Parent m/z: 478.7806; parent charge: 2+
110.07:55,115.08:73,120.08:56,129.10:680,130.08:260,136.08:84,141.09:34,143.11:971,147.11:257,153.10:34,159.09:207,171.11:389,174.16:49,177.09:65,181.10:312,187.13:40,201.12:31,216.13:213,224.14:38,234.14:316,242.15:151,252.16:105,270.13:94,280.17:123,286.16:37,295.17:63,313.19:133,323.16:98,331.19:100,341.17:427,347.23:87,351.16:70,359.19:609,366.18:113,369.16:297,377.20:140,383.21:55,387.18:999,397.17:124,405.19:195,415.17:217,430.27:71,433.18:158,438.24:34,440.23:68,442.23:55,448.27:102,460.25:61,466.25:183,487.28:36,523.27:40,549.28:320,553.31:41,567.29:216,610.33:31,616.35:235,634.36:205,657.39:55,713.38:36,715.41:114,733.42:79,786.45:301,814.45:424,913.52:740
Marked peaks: none
Sequence: not identified
Measured neutral mass: 955.547 Da

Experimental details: Cleaved with trypsin.